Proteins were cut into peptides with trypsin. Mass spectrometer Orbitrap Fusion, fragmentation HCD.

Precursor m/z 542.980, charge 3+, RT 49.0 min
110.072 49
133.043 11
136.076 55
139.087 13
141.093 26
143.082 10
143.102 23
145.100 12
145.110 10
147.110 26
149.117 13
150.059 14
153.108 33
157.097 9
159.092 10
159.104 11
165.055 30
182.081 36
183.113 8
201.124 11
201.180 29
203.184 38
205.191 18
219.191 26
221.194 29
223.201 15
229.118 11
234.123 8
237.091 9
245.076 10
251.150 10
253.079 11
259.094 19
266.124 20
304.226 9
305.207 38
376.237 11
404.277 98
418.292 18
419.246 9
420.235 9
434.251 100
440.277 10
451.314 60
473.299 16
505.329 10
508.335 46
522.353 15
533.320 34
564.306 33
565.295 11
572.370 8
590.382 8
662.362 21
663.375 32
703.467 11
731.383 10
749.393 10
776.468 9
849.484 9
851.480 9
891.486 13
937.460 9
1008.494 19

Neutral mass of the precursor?
1625.918 Da, found by subtracting 1.00728 from the m/z and multiplying the difference by 3.

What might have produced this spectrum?
1) [iTRAQ8plex]-VC[Carbamidomethyl]VIDEVGK[iTRAQ8plex] (prob. 99%)

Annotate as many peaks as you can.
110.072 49 ?
133.043 11 C(cam) immonium
136.076 55 ?
139.087 13 ?
141.093 26 ?
143.082 10 ?
143.102 23 ?
145.100 12 ?
145.110 10 ?
147.110 26 ?
149.117 13 ?
150.059 14 ?
153.108 33 ?
157.097 9 ?
159.092 10 ?
159.104 11 ?
165.055 30 ?
182.081 36 ?
183.113 8 ?
201.124 11 ?
201.180 29 ?
203.184 38 ?
205.191 18 ?
219.191 26 ?
221.194 29 ?
223.201 15 ?
229.118 11 ?
234.123 8 ?
237.091 9 ?
245.076 10 ?
251.150 10 ?
253.079 11 ?
259.094 19 ?
266.124 20 ?
304.226 9 ?
305.207 38 whole tag
376.237 11 ?
404.277 98 b1
418.292 18 ?
419.246 9 ?
420.235 9 ?
434.251 100 ?
440.277 10 ?
451.314 60 y1
473.299 16 ?
505.329 10 ?
508.335 46 y2
522.353 15 ?
533.320 34 ?
564.306 33 b2
565.295 11 ?
572.370 8 ?
590.382 8 y3-NH3
662.362 21 ?
663.375 32 b3
703.467 11 ?
731.383 10 ?
749.393 10 ?
776.468 9 b4
849.484 9 ?
851.480 9 y5
891.486 13 b5
937.460 9 ?
1008.494 19 ?

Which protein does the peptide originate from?
Nucleoside-triphosphatase, cancer-related (A0A8D0RN23), residues 173 to 181 (other genes whose proteins hold it: 3).

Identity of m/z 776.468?
m/z 776.468, ion b4, the first 4 residues (VCVI), charge 1+.